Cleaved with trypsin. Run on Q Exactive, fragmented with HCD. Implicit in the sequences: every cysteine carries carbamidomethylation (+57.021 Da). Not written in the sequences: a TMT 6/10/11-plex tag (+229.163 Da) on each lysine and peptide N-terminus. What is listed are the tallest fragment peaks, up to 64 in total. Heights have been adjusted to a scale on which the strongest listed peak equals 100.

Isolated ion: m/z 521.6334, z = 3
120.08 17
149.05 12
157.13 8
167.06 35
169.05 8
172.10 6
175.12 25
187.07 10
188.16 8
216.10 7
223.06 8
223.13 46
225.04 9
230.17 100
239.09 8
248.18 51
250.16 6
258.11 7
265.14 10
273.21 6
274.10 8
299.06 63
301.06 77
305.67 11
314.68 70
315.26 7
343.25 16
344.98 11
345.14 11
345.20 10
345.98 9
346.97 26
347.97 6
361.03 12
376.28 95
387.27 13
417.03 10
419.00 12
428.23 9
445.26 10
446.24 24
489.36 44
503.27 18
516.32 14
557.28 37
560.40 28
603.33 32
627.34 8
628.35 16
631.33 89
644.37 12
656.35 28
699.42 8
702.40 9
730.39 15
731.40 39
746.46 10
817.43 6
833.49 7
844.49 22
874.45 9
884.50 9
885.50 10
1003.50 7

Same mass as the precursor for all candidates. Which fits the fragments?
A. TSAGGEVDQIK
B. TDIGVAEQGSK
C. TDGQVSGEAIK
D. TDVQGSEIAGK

Option C: TDGQVSGEAIK. Count of matched b and y ions: 3 for A, 2 for B, 12 for C and 6 for D.

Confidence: secure, 99%
Fragment ions:
230.17  cleaved tag
258.11  int GEA
274.10  int SGE
345.14  int SGEA
376.28  y(1)
428.23  b(2)-H2O
446.24  b(2)
489.36  y(2)
503.27  b(3)
560.40  y(3)
603.33  a(4)
631.33  b(4)
702.40  a(5)
730.39  b(5)
746.46  y(5)
817.43  b(6)
833.49  y(6)
874.45  b(7)
1003.50  b(8)